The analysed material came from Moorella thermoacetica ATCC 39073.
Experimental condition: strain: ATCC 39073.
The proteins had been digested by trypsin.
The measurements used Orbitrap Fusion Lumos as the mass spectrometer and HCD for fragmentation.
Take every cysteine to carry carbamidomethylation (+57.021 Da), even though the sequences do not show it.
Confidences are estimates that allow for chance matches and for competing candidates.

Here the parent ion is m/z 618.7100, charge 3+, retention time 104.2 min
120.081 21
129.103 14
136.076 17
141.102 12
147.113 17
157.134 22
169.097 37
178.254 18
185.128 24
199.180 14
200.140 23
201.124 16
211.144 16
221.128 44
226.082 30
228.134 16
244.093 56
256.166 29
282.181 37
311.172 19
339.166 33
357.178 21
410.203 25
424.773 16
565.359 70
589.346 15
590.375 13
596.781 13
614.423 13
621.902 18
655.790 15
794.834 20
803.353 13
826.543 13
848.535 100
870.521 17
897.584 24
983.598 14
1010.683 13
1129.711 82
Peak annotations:
147.113 → y1
614.423 → y6
848.535 → y8
424.773 → y8 2+
1129.711 → y11
565.359 → y11 2+
621.902 → y12 2+
244.093 → b2
357.178 → b3
129.103 → y1-H2O
226.082 → b2-H2O
339.166 → b3-H2O
410.203 → b4-H2O
141.102 → internal PA-CO
157.134 → internal LA-CO
169.097 → internal PA
185.128 → internal LA
200.140 → internal NL-CO
211.144 → internal LP
228.134 → internal NL
256.166 → internal LAA
282.181 → internal LPA
589.346 → internal PHGLAI
Peptide matches:
1. ENLAAILPALPHGLAILK: 90%
Modifications: none
Elemental formula: C87H148N22O22
Theoretical neutral mass: 1853.1139 Da
Mass error: -3.1 ppm
Neutral mass: 1853.108 Da
Stretches of unproven order: E1-N2, A4-I6, P8-L10, P11-H12, G13-L17